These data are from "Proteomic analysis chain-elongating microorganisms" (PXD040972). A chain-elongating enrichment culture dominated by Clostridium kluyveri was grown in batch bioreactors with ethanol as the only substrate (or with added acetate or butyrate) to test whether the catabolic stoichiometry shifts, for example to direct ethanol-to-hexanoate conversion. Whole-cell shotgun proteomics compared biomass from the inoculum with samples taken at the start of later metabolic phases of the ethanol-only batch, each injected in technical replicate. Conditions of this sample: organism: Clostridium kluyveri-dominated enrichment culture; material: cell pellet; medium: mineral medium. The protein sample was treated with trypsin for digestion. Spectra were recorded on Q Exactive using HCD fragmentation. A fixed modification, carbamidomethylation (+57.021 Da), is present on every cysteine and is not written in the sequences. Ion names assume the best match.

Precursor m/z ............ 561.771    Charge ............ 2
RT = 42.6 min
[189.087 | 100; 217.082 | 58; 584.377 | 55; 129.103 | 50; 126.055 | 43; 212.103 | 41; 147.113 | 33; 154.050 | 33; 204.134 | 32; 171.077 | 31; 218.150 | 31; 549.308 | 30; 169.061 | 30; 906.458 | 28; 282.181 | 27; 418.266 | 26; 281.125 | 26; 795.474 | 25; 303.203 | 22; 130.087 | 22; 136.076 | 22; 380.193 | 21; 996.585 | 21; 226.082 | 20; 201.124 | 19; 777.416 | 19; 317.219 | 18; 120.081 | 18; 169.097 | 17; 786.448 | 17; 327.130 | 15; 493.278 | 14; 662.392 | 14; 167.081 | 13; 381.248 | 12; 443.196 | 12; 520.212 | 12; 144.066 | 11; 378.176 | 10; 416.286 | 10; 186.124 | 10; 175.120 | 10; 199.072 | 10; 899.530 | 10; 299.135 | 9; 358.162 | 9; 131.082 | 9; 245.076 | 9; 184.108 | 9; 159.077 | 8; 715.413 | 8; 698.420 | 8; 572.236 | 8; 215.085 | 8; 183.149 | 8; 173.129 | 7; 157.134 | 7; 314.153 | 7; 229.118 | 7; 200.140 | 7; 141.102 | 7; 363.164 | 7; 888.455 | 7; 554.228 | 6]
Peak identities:
y1 +K 147.113
y2 +A 218.150
y3 +V 317.219
y4 +T 418.266
y5 +M 549.308
y6 +I 662.392
y7 +D 777.416
y8 +E 906.458
b2 +SE 217.082
y1-H2O 129.103
y1-NH3 130.087
y2-H2O 200.140
y2-NH3 201.124
y8-H2O 888.455
b2-H2O 199.072
a2 189.087
internal EDI 358.162
Assignment: SEEDIMTVAK
Conf.: 99%
Other contenders: none found
Chemical formula: C46H79N11O19S; Monoisotopic mass: 1121.5274 Da; Cleavages seen: 8 of 9; Order not fixed by the main ion series: S1-E2